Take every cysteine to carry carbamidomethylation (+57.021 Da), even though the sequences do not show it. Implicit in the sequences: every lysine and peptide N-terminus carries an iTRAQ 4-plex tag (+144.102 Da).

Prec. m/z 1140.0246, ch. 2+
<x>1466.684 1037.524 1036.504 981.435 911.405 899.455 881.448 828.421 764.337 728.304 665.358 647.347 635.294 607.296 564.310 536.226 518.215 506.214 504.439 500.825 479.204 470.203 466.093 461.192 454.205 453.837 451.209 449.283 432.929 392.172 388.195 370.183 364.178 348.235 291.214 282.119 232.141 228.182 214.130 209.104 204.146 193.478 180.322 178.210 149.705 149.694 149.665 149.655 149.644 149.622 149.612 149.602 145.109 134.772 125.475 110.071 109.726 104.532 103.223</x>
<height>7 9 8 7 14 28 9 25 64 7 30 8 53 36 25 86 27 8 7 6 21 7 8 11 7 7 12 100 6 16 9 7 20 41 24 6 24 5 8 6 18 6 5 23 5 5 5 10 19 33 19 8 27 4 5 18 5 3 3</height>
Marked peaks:
110.071  H immonium
145.109  cleaved tag
204.146  a1
209.104  internal HA
232.141  b1
282.119  internal SGH
291.214  y1
348.235  y2
364.178  a2
392.172  b2
449.283  y3
451.209  a3
461.192  b3-H2O
479.204  b3
518.215  b4-H2O
536.226  b4
564.310  y4
607.296  a5
635.294  b5
647.347  y5-H2O
665.358  y5
764.337  b6
828.421  y6
881.448  y7-H2O
899.455  y7
911.405  b7
Candidates, best first:
1. SCSGVEFSTSGHAYTDTGK, 99%
Error: -3.0 ppm; Explained intensity: 73%; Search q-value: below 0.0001; Taxon: Mus musculus; Precursor neutral mass: 2278.035 Da; Order taken from the database: S8-H12

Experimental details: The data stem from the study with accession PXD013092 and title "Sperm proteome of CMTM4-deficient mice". The sample analysed here came from Mus musculus. Recorded for this sample: material: sperm; itraq mix: Cmtm4 knockout and wild type. Enzyme: trypsin. These spectra were measured on Q Exactive.